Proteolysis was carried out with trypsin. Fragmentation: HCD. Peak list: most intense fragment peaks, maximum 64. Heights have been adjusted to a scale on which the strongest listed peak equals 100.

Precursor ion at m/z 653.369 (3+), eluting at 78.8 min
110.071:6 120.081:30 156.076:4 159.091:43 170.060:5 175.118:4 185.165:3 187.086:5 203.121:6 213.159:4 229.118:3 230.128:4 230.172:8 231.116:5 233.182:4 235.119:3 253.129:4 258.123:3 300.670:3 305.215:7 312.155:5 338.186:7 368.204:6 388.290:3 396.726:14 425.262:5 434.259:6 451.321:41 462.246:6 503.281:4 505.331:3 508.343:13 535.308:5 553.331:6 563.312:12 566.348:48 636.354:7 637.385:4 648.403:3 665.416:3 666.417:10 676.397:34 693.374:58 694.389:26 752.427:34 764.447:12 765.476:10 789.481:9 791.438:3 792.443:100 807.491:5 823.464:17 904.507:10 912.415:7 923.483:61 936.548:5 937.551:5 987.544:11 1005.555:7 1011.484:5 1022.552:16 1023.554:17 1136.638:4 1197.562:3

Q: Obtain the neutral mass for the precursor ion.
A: 1957.085 Da, found by subtracting 1.00728 from the m/z and multiplying the difference by 3.

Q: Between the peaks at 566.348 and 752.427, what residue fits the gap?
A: The two peaks differ by 186.079; this matches tryptophan (W), residue mass 186.079.

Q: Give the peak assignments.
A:
- y1, 451.321
- y2, 566.348
- y3, 752.427
- y4, 823.464
- y5, 936.548
- b1, 434.259
- b2, 535.308
- b3, 636.354
- b4, 693.374
- b5, 792.443
- b6, 923.483
- b7, 1022.552
- y3-NH3++, 368.204
- a5, 764.447
- internal-VL-CO, 185.165
- internal-VM-CO, 203.121
- internal-VL, 213.159
- internal-AW-CO, 230.128
- internal-VM, 231.116
- internal-AW, 258.123
- immonium W, 159.091
- whole tag, 305.215
- y5 isotope, 937.551
- b7 isotope, 1023.554

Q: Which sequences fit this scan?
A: (tmtpro)-ETTGVMVLAWDK(tmtpro) (0.99)

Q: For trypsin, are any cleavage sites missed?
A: Missed sites: 0.

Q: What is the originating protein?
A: Pseudouridylate synthase RPUSD4, mitochondrial (RPUSD4, Q96CM3), residues 155 to 166.

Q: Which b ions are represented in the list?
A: b1, b2, b3, b4, b5, b6 and b7.

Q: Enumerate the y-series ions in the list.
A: y1, y2, y3, y4 and y5.